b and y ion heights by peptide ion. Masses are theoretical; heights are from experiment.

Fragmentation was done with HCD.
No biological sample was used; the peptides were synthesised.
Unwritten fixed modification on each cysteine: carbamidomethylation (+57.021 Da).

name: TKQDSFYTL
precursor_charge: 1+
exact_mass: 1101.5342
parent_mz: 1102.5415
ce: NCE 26
#mz | RelativeIntensity | label
870.399 | 100 | b7
971.447 | 73 | b8
707.336 | 64 | b6
473.235 | 28 | b4
560.267 | 16 | b5
873.399 | 16 | y7
358.208 | 8 | b3
230.150 | 6 | b2
1001.494 | 5 | y8
END

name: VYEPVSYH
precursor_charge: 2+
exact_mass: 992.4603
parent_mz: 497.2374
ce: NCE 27
#mz | RelativeIntensity | label
263.139 | 100 | b2
602.293 | 98 | y5
406.172 | 39 | y3
156.077 | 37 | y1
731.336 | 26 | y6
392.182 | 17 | b3
319.140 | 13 | y2
301.650 | 10 | y5++
489.234 | 6 | b4
505.241 | 6 | y4
894.399 | 6 | y7
END

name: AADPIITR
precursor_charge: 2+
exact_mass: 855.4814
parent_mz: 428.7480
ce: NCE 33
#mz | RelativeIntensity | label
599.388 | 100 | y5
389.251 | 41 | y3
143.081 | 32 | b2
300.197 | 31 | y5++
175.119 | 30 | y1
502.335 | 30 | y4
714.414 | 18 | y6
258.108 | 13 | b3
276.167 | 9 | y2
785.452 | 4 | y7
357.711 | 3 | y6++
END

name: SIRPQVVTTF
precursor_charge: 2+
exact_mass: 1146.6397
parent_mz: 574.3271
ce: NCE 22
#mz | RelativeIntensity | label
780.473 | 100 | b7
881.520 | 91 | b8
267.134 | 76 | y2
166.086 | 58 | y1
982.568 | 47 | b9
681.404 | 39 | b6
368.182 | 33 | y3
491.788 | 25 | b9++
441.264 | 24 | b8++
390.740 | 14 | b7++
357.224 | 12 | b3
474.269 | 8 | y8++
791.430 | 8 | y7
467.250 | 7 | y4
582.336 | 6 | b5
947.531 | 5 | y8
341.206 | 3 | b6++
201.123 | 2 | b2
END

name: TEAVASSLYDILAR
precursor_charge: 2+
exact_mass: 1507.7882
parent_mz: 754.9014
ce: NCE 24
#mz | RelativeIntensity | label
1108.600 | 100 | y10
1037.563 | 72 | y9
302.135 | 65 | b3
750.414 | 34 | y6
950.531 | 34 | y8
231.098 | 33 | b2
401.203 | 27 | b4
1207.668 | 23 | y11
1278.705 | 22 | y12
863.499 | 19 | y7
472.240 | 14 | b5
587.351 | 11 | y5
359.240 | 8 | y3
246.156 | 7 | y2
472.324 | 5 | y4
559.272 | 4 | b6
639.856 | 4 | y12++
175.119 | 3 | y1
646.304 | 3 | b7
759.388 | 3 | b8
604.338 | 2 | y11++
922.452 | 2 | b9
554.803 | 1 | y10++
1150.563 | 1 | b11
1263.647 | 1 | b12
END

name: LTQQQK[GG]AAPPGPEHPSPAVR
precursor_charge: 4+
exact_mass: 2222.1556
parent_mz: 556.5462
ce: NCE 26
#mz | RelativeIntensity | label
620.825 | 100 | y12++
414.219 | 33 | y12+++
572.299 | 30 | y11++
656.344 | 12 | y13++
983.527 | 8 | b8
626.362 | 7 | y6
691.862 | 6 | y14++
704.031 | 5 | y19+++
215.139 | 4 | b2
313.685 | 4 | y6++
599.315 | 4 | b5
471.256 | 3 | b4
523.773 | 3 | y10++
670.349 | 3 | y18+++
456.749 | 2 | b7++
492.267 | 2 | b8++
495.262 | 2 | y9++
533.274 | 2 | b14+++
542.290 | 2 | y15+++
763.421 | 2 | y7
799.408 | 2 | b14++
1143.591 | 2 | y11
381.868 | 1 | y11+++
382.214 | 1 | y7++
421.230 | 1 | b6++
442.277 | 1 | y4
841.453 | 1 | b6
912.490 | 1 | b7
END

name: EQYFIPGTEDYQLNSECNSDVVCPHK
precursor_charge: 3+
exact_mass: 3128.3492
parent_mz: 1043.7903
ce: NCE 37
#mz | RelativeIntensity | label
258.108 | 100 | b2
381.224 | 82 | y3
284.172 | 53 | y2
421.172 | 53 | b3
541.255 | 42 | y4
640.324 | 19 | y5
739.392 | 18 | y6
1545.642 | 11 | y13
1658.726 | 10 | y14
568.240 | 9 | b4
1431.599 | 9 | y12
1055.494 | 8 | y9
941.451 | 6 | y8
1215.525 | 6 | y10
147.113 | 5 | y1
854.419 | 4 | y7
1225.023 | 4 | y21++
1344.567 | 4 | y11
END

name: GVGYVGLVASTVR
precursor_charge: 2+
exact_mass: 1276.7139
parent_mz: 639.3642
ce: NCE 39
#mz | RelativeIntensity | label
802.478 | 100 | y8
901.547 | 49 | y9
214.119 | 48 | b3
157.097 | 37 | b2
175.119 | 32 | y1
632.373 | 32 | y6
533.304 | 31 | y5
377.182 | 21 | b4
1121.631 | 16 | y11
462.267 | 15 | y4
745.457 | 13 | y7
274.187 | 6 | y2
375.235 | 5 | y3
1064.610 | 3 | y10
476.250 | 2 | b5
END

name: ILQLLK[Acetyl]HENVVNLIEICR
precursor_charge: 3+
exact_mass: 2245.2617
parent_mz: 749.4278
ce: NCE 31
#mz | RelativeIntensity | label
917.487 | 100 | y7
690.360 | 75 | y5
577.276 | 56 | y4
615.864 | 47 | b10++
1016.556 | 37 | y8
566.330 | 30 | b9++
355.234 | 28 | b3
227.175 | 26 | b2
803.444 | 26 | y6
1131.652 | 24 | b9
1230.720 | 23 | b10
946.525 | 13 | y15++
448.234 | 11 | y3
1017.609 | 11 | b8
748.388 | 9 | y12++
1229.667 | 9 | y10
1495.769 | 9 | y12
335.150 | 8 | y2
175.119 | 7 | y1
END

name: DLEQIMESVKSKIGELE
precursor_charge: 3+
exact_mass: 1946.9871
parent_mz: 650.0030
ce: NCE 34
#mz | RelativeIntensity | label
860.445 | 100 | y15++
229.118 | 86 | b2
675.353 | 86 | y12++
731.895 | 79 | y13++
795.924 | 59 | y14++
261.145 | 24 | y2
775.420 | 24 | y7
903.515 | 24 | y8
148.060 | 21 | y1
358.161 | 21 | b3
609.832 | 21 | y11++
545.311 | 17 | y10++
1089.615 | 17 | y10
486.219 | 10 | b4
1218.658 | 10 | y11
447.209 | 7 | y4
688.388 | 7 | y6
1002.583 | 7 | y9
1349.698 | 7 | y12
452.261 | 3 | y8++
560.293 | 3 | y5
END

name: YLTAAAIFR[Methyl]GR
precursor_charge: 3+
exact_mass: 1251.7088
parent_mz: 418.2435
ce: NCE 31
#mz | RelativeIntensity | label
488.788 | 100 | y9++
545.330 | 22 | y10++
438.264 | 20 | y8++
402.746 | 12 | y7++
277.155 | 5 | b2
367.227 | 4 | y6++
175.119 | 2 | y1
232.140 | 2 | y2
549.326 | 2 | y4
733.447 | 2 | y6
804.484 | 2 | y7
331.708 | 1 | y5++
662.410 | 1 | y5
END

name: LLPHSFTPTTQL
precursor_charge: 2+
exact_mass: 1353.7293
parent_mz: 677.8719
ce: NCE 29
#mz | RelativeIntensity | label
796.435 | 100 | b7
559.309 | 58 | y5
260.160 | 50 | y2
227.175 | 34 | b2
994.536 | 32 | b9
361.208 | 24 | y3
1095.583 | 24 | b10
1128.568 | 22 | y10
695.388 | 18 | b6
548.319 | 15 | b5
461.287 | 13 | b4
132.102 | 12 | y1
660.356 | 12 | y6
497.771 | 10 | b9++
447.248 | 7 | b8++
1223.642 | 7 | b11
612.325 | 6 | b11++
621.330 | 3 | y11++
893.488 | 3 | b8
398.721 | 2 | b7++
564.788 | 2 | y10++
END

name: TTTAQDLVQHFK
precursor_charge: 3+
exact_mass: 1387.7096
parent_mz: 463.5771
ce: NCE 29
#mz | RelativeIntensity | label
593.814 | 100 | y10++
658.367 | 59 | y5
543.291 | 56 | y9++
203.103 | 50 | b2
559.299 | 50 | y4
886.478 | 41 | y7
431.240 | 35 | y3
507.772 | 31 | y8++
294.181 | 26 | y2
644.338 | 22 | y11++
771.451 | 20 | y6
1014.537 | 17 | y8
386.229 | 13 | y6++
147.113 | 11 | y1
329.687 | 10 | y5++
618.273 | 9 | b6
443.743 | 6 | y7++
1085.574 | 5 | y9
280.153 | 3 | y4++
375.187 | 3 | b4
731.357 | 2 | b7
503.246 | 1 | b5
END

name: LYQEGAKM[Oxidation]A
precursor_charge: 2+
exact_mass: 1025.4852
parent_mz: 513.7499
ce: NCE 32
#mz | RelativeIntensity | label
493.244 | 100 | y5
622.286 | 76 | y6
277.155 | 67 | b2
750.345 | 62 | y7
365.185 | 57 | y3
913.408 | 49 | y8
405.213 | 34 | b3
237.090 | 26 | y2
END